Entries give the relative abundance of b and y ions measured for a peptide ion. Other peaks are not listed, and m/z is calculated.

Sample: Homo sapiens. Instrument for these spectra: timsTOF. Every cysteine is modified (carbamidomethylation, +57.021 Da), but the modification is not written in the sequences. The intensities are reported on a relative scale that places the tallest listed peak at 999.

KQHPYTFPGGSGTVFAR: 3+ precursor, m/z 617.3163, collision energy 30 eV
327.672 599 b5^2
378.195 400 b6^2
393.224 284 y3
394.220 644 b3
451.730 348 b7^2
474.749 928 y10^2
492.293 999 y4
500.256 812 b8^2
528.767 393 b9^2
548.283 264 y11^2
557.277 451 b10^2
593.341 309 y5
629.304 335 b12^2
650.362 986 y6
654.336 290 b5
679.828 387 b13^2
680.338 406 y13^2
728.865 284 y14^2
729.362 380 b14^2
737.394 561 y7
755.383 503 b6
794.416 541 y8
851.437 722 y9
861.423 367 y16^2
902.452 960 b7
948.490 483 y10
1095.558 458 y11
1113.548 206 b10

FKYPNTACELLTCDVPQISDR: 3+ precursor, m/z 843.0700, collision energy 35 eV
377.178 735 y3
490.262 488 y4
556.247 551 b9^2
612.790 759 b10^2
618.321 352 y5
669.332 631 b11^2
708.861 464 y12^2
715.373 999 y6
719.855 471 b12^2
751.377 168 b6
814.442 551 y7
822.414 488 b7
853.398 551 y14^2
857.384 440 b14^2
906.918 488 b15^2
929.469 519 y8
982.445 855 b8
1044.988 431 y18^2
1076.016 392 b18^2
1089.499 104 y9
1111.488 176 b9
1190.567 719 y20^2
1224.572 536 b10

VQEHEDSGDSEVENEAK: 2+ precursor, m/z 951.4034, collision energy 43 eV
357.177 643 b3
461.235 884 y4
494.236 609 b4
590.278 792 y5
623.278 678 b5
738.305 930 b6
818.389 368 y7
825.337 299 b7
905.421 999 y8
997.386 838 b9
1020.448 287 y9
1077.469 723 y10
1213.460 436 b11
1312.529 115 b12
1545.630 333 y14

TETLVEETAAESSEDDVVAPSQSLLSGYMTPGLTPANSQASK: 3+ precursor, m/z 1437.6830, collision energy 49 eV
636.333 999 y13^2
802.383 785 b7
802.405 764 y8
903.431 235 b8
903.453 296 y9
974.468 683 b9
1168.084 734 y23^2
1170.611 560 y12
1203.602 693 y24^2
1253.136 622 y25^2
1302.671 744 y26^2

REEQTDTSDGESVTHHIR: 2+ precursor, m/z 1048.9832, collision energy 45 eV
415.194 150 b3
644.300 931 b5
759.327 588 b6
1035.533 424 y9
1062.433 999 b9
1338.640 671 y12
1535.646 150 b14

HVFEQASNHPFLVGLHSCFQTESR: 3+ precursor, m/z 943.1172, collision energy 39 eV
237.135 999 b2
262.151 634 y2
492.241 682 y4
513.246 658 b4
576.249 547 y9^2
641.304 721 b5
704.344 611 b12^2
753.878 809 b13^2
767.368 349 y6
782.389 516 b14^2
838.931 761 b15^2
889.438 420 y15^2
907.460 714 b16^2
913.416 396 b8
1014.431 507 y8
1050.475 222 b9
1058.505 745 y18^2
1147.528 436 b10
1151.490 238 y9
1158.053 516 y20^2
1296.108 285 y22^2
1321.595 460 y11
1420.664 420 y12

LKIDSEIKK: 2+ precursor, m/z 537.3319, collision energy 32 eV
275.208 298 y2
355.270 194 b3
388.292 248 y3
470.297 198 b4
517.334 302 y4
557.329 273 b5
604.366 288 y5
686.372 198 b6
719.393 650 y6
799.456 309 b7
832.477 999 y7
927.551 331 b8
960.572 539 y8